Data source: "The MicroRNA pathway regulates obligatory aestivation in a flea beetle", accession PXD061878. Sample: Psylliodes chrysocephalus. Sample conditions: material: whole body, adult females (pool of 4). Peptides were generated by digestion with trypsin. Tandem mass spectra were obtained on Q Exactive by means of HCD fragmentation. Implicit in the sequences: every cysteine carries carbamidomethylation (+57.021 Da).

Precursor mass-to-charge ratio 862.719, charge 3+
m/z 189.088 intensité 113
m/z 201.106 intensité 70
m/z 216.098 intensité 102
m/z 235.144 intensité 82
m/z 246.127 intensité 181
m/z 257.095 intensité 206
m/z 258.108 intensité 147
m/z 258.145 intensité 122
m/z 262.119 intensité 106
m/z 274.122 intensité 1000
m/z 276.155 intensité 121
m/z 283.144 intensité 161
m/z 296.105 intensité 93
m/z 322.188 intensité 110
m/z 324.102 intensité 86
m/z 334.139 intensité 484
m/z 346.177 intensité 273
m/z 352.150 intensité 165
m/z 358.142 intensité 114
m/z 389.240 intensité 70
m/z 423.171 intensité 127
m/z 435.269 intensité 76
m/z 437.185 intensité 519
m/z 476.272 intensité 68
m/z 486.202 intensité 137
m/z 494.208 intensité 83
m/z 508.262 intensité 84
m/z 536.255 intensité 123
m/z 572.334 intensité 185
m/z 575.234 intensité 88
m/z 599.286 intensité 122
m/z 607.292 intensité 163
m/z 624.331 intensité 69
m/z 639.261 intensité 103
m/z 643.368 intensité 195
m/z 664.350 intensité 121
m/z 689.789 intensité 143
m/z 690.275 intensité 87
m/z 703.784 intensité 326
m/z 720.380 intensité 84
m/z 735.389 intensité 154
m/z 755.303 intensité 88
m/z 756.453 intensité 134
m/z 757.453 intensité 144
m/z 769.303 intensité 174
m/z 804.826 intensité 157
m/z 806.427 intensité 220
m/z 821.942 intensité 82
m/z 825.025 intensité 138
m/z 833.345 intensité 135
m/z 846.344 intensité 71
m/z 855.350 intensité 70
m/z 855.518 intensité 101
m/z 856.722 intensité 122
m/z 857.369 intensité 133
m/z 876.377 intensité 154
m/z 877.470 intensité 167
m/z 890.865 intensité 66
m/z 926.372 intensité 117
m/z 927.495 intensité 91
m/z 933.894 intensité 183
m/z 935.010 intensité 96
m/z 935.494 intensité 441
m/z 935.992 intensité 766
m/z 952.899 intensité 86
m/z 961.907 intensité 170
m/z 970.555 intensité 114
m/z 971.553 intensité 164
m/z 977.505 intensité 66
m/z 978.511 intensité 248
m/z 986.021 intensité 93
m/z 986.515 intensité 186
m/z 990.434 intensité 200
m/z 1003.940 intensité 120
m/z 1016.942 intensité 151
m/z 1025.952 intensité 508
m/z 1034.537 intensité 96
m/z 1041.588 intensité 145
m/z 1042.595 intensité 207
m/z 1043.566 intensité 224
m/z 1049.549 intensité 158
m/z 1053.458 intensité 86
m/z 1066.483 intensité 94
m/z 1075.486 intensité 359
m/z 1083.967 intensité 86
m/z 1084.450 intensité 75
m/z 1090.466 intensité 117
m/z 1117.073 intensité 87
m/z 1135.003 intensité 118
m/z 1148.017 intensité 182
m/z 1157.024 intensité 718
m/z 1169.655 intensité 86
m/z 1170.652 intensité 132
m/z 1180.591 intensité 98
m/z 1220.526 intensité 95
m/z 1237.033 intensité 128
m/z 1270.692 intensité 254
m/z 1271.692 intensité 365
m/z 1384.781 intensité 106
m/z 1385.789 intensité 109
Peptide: LCYVALDFEQEMATAAASTSLEK plus a calcium ion in place of two protons (+37.947 Da), site not determined
Chance of being right: 0.90
Other candidates: none
Protein: Actin (PSYICH_LOCUS1990, A0A9P0G364) | Precursor neutral mass: 2585.135 Da
Annotation: 276.155 y2, 389.240 y3, 476.272 y4, 664.350 y6, 735.389 y7, 806.427 y8, 877.470 y9, 978.511 y10, 1049.549 y11, 1180.591 y12, 876.377 y16^2+, 933.894 y17^2+, 990.434 y18^2+, 1025.952 y19^2+, 1075.486 y20^2+, 1157.024 y21^2+, 1237.033 y22^2+, 825.025 y22^3+, 274.122 b2, 437.185 b3, 536.255 b4, 607.292 b5, 720.380 b6, 258.145 y2-H2O, 1016.942 y19-H2O^2+, 1066.483 y20-H2O^2+, 1148.017 y21-H2O^2+, 246.127 a2, 508.262 a4, 856.722 prec-H2O^3+, 423.171 internal CYV, 494.208 internal CYVA